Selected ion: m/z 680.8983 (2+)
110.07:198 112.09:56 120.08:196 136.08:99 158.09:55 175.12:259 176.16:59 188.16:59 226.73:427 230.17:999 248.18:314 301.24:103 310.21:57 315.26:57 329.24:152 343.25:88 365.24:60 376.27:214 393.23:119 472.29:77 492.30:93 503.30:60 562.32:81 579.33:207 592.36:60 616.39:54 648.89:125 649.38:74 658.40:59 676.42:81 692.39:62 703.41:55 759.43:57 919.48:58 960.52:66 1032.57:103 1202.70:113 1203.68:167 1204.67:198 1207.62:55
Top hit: [TMT6plex]-VLSETNSLLR (99%)
PTMs: a TMT 6/10/11-plex tag on the N-terminus
Monoisotopic mass: 1359.7925 Da
Matched intensity: 37%
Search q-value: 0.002
Neutral mass: 1359.782 Da
Order not shown by the fragments: S3-E4, N6-S7
Annotated peaks: 112.09 = imm R-NH3, 158.09 = y1-NH3, 175.12 = y1, 230.17 = cleaved tag, 301.24 = a1, 329.24 = b1, 658.40 = b4, 703.41 = y6, 759.43 = b5, 919.48 = y8, 960.52 = b7, 1032.57 = y9

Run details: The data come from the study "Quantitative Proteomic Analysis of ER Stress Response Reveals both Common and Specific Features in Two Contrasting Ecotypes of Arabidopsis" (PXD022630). Origin (species): Arabidopsis thaliana. Sample conditions: material: whole seedlings. The peptides come from proteins digested with trypsin. The spectra come from Q Exactive, and fragmentation was by HCD.